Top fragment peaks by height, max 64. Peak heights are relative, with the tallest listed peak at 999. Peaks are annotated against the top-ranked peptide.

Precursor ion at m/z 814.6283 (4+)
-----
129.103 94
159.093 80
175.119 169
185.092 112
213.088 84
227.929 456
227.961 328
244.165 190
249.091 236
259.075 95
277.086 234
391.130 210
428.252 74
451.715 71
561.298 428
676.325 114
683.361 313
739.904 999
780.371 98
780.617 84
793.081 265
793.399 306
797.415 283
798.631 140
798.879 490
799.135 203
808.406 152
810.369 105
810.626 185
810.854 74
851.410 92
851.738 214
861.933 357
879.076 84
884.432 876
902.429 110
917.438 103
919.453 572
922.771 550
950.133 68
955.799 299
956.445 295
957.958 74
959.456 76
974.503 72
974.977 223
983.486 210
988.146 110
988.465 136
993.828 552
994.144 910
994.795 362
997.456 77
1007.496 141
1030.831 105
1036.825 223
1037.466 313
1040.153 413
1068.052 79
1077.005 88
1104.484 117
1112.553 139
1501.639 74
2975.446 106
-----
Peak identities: 175.12 y1+ +R; 561.30 y5+; 676.33 y6+ +D; 902.43 y8+ +PE; 451.72 y8++; 1112.55 y10+ +PL; 683.36 y12++ +PR; 739.90 y13++ +L; 797.42 y14++ +D; 861.93 y15++ +E; 919.45 y16++ +D; 983.49 y17++ +Q; 851.41 y21+++; 884.43 y22+++ +V; 922.77 y23+++ +D; 955.80 y24+++ +V; 1036.83 y26+++ +EN; 277.09 b2+ +M[Oxidation]E; 391.13 b3+ +N; 1104.48 b9+; 974.98 y17-NH3++; 213.09 b2-CH4SO+; 259.08 b2-H2O+; 249.09 a2+; 798.63 p-CH4SO++++; 810.37 p-NH3++++; 159.09 W immonium; 798.88 p-CH4SO++++ iso1; 799.14 p-CH4SO++++ iso2; 810.63 p-NH3++++ iso1; 851.74 y21+++ iso1
Best match: M[Oxidation]ENVDVRDEWQDEDLPRPLPEDTGVER (99%)
Chemical formula: C136H211N39O52S | Mass error: +1.7 ppm | Explained intensity: 57% | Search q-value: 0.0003 | Source protein: Caytaxin (Atcay, Q8BHE3) | Residues: 10-36 | Taxon: Mus musculus

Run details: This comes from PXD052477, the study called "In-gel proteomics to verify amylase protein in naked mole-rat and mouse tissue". Species in the dataset: Mus musculus and Heterocephalus glaber. Proteins were proteolysed with trypsin. Which instrument and fragmentation? Orbitrap Exploris 480 and HCD.